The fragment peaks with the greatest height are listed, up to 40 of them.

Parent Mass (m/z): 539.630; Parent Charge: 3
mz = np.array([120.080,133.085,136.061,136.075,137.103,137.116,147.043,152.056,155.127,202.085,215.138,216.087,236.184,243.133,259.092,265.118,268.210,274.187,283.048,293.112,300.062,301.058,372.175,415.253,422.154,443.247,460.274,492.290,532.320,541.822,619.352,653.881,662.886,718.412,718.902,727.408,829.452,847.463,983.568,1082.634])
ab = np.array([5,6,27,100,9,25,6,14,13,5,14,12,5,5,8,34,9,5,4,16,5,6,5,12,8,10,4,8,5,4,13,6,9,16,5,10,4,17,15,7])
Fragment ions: 155.127 (y1+ +K[Label:13C(6)15N(2)]), 268.210 (y2+ +I), 532.320 (y4+ +TY), 619.352 (y5+ +S), 847.463 (y7+ +EV), 983.568 (y8+ +K[Label:13C(6)15N(2)]), 492.290 (y8++), 1082.634 (y9+ +V), 541.822 (y9++), 662.886 (y11++ +EI), 727.408 (y12++ +E), 293.112 (b2+ +YE), 422.154 (b3+ +E), 137.116 (y1-H2O+), 829.452 (y7-H2O+), 653.881 (y11-H2O++), 265.118 (a2+), 215.138 (EI-CO internal), 236.184 (VK[Label:13C(6)15N(2)] internal), 243.133 (EI internal), 259.092 (EE internal), 372.175 (EEI internal), 136.075 (immonium Y)
What it could be: {"YEEIVK[Label:13C(6)15N(2)]EVSTYIK[Label:13C(6)15N(2)]": "99%"}
PTMs: a heavy SILAC label on K6 and a heavy SILAC label on K13
Elemental formula: C62[13C]12H117N11[15N]4O24
Intensity explained: 69%
Bonds covered: 10 of 12
Precursor neutral mass: 1615.868 Da
Order taken from the database: E7-V8, T10-Y11

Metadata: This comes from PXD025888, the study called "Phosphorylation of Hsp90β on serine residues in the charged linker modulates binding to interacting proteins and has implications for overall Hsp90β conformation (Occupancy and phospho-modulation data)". Source species: Homo sapiens. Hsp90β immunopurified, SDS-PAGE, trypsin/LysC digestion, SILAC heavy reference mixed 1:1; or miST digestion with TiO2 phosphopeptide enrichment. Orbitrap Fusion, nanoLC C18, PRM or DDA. Mass spectrometer: Orbitrap Fusion.